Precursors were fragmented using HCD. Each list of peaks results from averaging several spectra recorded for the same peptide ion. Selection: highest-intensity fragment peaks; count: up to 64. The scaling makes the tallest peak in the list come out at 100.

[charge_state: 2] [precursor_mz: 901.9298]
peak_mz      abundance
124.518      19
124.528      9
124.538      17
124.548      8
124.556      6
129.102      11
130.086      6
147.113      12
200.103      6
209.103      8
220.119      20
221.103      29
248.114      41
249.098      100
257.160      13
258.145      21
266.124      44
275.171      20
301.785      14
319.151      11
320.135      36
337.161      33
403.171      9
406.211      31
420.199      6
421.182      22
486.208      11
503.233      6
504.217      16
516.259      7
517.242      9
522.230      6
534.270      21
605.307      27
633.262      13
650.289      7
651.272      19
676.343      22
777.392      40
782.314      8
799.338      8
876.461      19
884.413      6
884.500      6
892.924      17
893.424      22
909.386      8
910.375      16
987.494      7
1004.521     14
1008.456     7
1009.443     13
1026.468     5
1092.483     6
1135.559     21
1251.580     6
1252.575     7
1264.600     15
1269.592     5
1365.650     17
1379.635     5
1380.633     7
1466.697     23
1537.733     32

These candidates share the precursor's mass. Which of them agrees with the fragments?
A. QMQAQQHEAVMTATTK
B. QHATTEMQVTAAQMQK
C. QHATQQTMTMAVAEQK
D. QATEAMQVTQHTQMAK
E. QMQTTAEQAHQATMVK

Selected: B, QHATTEMQVTAAQMQK. Matched fragment ions of the b and y series: 1 for A, 19 for B, 8 for C, 2 for D and 1 for E.

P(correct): 0.99
Identified fragments:
147.113  y1
275.171  y2
406.211  y3
534.270  y4
605.307  y5
676.343  y6
777.392  y7
876.461  y8
1004.521  y9
1135.559  y10
1264.600  y11
1365.650  y12
1466.697  y13
1537.733  y14
266.124  b2
337.161  b3
799.338  b7
1026.468  b9
1269.592  b12
129.102  y1-H2O
130.086  y1-NH3
257.160  y2-H2O
258.145  y2-NH3
516.259  y4-H2O
517.242  y4-NH3
987.494  y9-NH3
248.114  b2-H2O
249.098  b2-NH3
319.151  b3-H2O
320.135  b3-NH3
420.199  b4-H2O
421.182  b4-NH3
522.230  b5-NH3
650.289  b6-H2O
651.272  b6-NH3
782.314  b7-NH3
909.386  b8-H2O
910.375  b8-NH3
1008.456  b9-H2O
1009.443  b9-NH3
1251.580  b12-H2O
1379.635  b13-H2O
892.924  precursor-H2O++
893.424  precursor-NH3++
200.103  internal AQ
209.103  internal HA
1252.575  b12-H2O iso1
1380.633  b13-H2O iso1